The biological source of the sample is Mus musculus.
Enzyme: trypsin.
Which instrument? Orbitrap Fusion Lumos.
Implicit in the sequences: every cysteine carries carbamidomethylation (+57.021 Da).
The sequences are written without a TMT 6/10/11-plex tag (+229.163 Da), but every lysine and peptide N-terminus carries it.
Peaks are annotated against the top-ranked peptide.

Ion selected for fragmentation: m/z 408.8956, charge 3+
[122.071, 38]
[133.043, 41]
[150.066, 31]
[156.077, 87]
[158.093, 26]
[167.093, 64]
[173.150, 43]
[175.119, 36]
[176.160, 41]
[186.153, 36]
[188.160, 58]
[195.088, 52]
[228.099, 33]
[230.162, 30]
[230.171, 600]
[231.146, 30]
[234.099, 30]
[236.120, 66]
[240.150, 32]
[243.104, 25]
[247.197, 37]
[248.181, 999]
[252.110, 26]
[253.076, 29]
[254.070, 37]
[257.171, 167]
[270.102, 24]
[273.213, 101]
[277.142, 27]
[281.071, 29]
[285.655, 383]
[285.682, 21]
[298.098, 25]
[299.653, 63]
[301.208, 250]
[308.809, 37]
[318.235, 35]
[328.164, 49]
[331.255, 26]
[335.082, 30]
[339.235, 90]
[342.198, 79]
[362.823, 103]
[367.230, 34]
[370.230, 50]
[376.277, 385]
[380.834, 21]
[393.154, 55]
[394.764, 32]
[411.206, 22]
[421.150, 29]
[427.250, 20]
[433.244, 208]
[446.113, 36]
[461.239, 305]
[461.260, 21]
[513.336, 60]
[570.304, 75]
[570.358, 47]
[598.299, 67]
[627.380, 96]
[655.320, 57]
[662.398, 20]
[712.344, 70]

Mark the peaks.
376.28: y1, 513.34: y2, 257.17: y2(2+), 570.36: y3, 285.68: y3(2+), 627.38: y4, 301.21: b1, 461.24: b2, 598.30: b3, 299.65: b3(2+), 655.32: b4, 328.16: b4(2+), 712.34: b5, 273.21: a1, 433.24: a2, 570.30: a3, 252.11: internal HGG, 133.04: C(cam) immonium, 230.17: whole tag

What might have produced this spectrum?
1. ACHGGHK (prob. 98%)

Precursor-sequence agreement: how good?
The theoretical m/z is 408.8939, which gives an error of +4.1 ppm.

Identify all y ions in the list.
y1, y2, y3 and y4.

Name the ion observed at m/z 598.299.
What appears at m/z 598.299 is b3, namely the first 3 residues (ACH), charge 1+.

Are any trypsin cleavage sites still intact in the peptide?
No.